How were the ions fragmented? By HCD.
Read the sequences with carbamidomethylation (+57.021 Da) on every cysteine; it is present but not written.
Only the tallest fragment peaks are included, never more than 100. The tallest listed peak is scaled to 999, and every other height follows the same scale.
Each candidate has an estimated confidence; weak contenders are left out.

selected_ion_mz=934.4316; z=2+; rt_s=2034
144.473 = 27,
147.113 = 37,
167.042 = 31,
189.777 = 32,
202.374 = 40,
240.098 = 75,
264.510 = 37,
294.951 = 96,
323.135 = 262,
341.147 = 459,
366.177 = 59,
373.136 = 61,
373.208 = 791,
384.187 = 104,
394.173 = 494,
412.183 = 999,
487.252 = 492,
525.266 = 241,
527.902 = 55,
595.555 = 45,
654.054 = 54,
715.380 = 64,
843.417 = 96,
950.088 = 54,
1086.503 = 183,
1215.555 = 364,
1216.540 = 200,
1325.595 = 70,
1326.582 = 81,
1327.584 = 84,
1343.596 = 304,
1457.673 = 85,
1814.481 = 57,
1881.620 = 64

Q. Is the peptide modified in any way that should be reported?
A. Yes, specifically cyclisation to pyroglutamate on the N-terminus.

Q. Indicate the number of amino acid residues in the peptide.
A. It contains 16 residues.

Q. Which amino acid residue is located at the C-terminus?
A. Lysine, i.e. K.

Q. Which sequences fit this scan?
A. [-17.0265]-QQTALQEDQENINPEK 99%

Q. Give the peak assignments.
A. 147.11 (y1), 240.10 (b2), 323.14 (b3-H2O), 341.15 (b3), 373.14 (int. QED), 373.21 (y3), 384.19 (a4), 394.17 (b4-H2O), 412.18 (b4), 487.25 (y4), 525.27 (b5), 843.42 (y7), 1086.50 (y9), 1215.56 (y10), 1325.60 (y11-H2O), 1326.58 (y11-NH3), 1327.58 (y11-NH3 M+1), 1343.60 (y11)